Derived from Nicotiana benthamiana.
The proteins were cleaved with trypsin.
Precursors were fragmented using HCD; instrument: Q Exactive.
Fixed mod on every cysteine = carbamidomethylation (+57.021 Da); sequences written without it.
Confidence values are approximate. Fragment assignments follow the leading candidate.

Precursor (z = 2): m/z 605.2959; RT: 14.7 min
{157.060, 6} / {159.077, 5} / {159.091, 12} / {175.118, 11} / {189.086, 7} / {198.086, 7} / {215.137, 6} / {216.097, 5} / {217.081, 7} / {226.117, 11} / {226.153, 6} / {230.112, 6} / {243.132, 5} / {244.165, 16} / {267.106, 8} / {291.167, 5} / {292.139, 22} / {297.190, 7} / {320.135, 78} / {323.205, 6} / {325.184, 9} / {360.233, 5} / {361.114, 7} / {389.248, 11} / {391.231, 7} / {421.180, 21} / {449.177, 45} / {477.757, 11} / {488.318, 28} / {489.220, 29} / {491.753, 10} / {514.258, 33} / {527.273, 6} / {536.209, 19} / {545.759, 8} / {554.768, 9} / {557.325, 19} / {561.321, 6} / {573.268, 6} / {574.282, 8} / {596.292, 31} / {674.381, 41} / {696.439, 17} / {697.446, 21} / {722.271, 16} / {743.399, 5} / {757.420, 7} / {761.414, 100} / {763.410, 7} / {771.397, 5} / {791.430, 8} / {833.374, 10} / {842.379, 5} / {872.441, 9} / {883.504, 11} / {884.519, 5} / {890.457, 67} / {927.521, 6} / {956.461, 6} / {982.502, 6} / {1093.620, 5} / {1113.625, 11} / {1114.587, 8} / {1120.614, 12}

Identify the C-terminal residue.
Threonine (T)

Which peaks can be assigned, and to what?
y3 +RLT at 389.248 | y4 +V at 488.318 | y6 +GE at 674.381 | y7 +S at 761.414 | y8 +E at 890.457 | y9²⁺ +H at 514.258 | b3 +(pyro)-QAH at 320.135 | b4 +E at 449.177 | b5 +S at 536.209 | b7 +GE at 722.271 | b9²⁺ +VR at 489.220 | y2-H2O at 215.137 | y7-H2O at 743.399 | y8-H2O at 872.441 | a3 at 292.139 | a4 at 421.180 | precursor-H2O²⁺ at 596.292 | int ES-CO at 189.086 | int ES at 217.081 | int HE at 267.106

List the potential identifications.
(pyro)-QAHESGEVRLT
Match probability: 99%